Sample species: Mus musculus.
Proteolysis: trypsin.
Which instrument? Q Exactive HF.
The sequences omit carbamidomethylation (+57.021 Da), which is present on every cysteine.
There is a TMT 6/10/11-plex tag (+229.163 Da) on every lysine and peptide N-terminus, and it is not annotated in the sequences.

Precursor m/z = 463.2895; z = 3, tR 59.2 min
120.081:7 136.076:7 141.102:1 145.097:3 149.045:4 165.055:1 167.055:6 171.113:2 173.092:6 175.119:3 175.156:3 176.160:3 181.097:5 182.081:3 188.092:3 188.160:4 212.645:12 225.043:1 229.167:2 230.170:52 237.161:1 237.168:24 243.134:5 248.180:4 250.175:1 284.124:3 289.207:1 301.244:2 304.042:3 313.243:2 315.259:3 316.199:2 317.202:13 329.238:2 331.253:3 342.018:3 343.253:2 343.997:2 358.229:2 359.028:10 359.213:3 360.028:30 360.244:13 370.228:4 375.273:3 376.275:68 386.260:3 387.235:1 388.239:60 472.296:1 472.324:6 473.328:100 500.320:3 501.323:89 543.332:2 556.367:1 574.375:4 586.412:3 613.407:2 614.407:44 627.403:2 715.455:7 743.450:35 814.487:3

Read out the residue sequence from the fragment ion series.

Precursor at m/z 463.2895 and 3+, hence neutral mass 1386.847 Da.

y ladder, read from the C-terminal end, beginning with water plus a proton (19.018):
y1 376.275: +357.257 = K(+229.16)
y2 473.328: +97.053 = P
y3 574.375: +101.047 = T
End of the y ladder to MH+: 813.48 = a gap (residues unknown)

b-ion series, N-terminus onward, starting at 1.007 (a proton):
b1 317.202: +316.195 = S with the terminal +229.16
b2 388.239: +71.037 = A
b3 501.323: +113.084 = L/I
b4 614.407: +113.084 = L/I
b5 743.450: +129.043 = E
b6 814.487: +71.037 = A
How far from the last b ion to MH+ minus water? 555.36 = a gap (residues unknown)

Peptide: SAILEATPK | calculated mass: 1386.849 Da. Note that the steps do not separate L from I.

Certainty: 0.99
Explained peaks: internal AT-28 = 145.097 | internal AT = 173.092 | whole tag = 230.170 | y2(2+) = 237.168 | internal LE = 243.134 | a1 = 289.207 | b1 = 317.202 | a2 = 360.244 | b2-18 = 370.228 | y1 = 376.275 | b2 = 388.239 | y2 = 473.328 | b3 = 501.323 | y3-18 = 556.367 | y3 = 574.375 | a4 = 586.412 | b4 = 614.407 | y4-18 = 627.403 | a5 = 715.455 | b5 = 743.450 | b6 = 814.487